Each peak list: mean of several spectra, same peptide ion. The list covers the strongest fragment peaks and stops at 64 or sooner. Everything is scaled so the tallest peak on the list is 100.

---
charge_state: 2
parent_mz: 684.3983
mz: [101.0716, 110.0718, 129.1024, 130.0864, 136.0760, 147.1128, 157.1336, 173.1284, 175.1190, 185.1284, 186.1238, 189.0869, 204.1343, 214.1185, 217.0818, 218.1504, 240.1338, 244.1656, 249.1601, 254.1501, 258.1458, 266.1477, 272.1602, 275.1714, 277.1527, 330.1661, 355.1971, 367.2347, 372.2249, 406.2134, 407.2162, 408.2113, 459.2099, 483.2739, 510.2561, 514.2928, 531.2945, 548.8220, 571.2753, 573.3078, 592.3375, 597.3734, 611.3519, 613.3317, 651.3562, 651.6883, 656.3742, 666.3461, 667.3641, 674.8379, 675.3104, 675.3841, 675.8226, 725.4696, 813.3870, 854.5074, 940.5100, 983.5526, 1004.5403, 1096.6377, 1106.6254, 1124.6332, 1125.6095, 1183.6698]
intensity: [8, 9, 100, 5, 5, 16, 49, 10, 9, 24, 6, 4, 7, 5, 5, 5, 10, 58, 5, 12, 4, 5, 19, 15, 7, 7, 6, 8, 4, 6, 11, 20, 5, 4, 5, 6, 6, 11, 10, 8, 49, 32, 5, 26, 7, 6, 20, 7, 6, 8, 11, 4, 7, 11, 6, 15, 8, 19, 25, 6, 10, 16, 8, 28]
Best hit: AISLEEKPKQPK
Assignment confidence: secure, 99%
Theoretical neutral mass: 1366.7820 Da; Cleavages seen: 9 of 11; Protein's organism: Escherichia coli; Order not shown by the fragments: A1-I2, P8-K9
Fragment annotation:
y1-H2O: 129.10
y2: 244.17
a2: 157.13
y10²⁺: 592.34
y5: 597.37
y10: 1183.67
b2: 185.13
b3: 272.16
y8: 983.55
y1: 147.11
b10: 1124.63
y7: 854.51
b3-H2O: 254.15
y6: 725.47
y9²⁺: 548.82
int EK-H2O: 240.13
b10-H2O: 1106.63
b4-H2O: 367.23
Q immonium: 101.07
int SLE: 330.17
b5: 514.29
y3-NH3: 355.20
y9: 1096.64
int SLEE: 459.21
b11²⁺: 611.35
y1-NH3: 130.09
y3: 372.22
int EK: 258.15

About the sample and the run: Organism(s): Escherichia coli. Precursors were fragmented using HCD.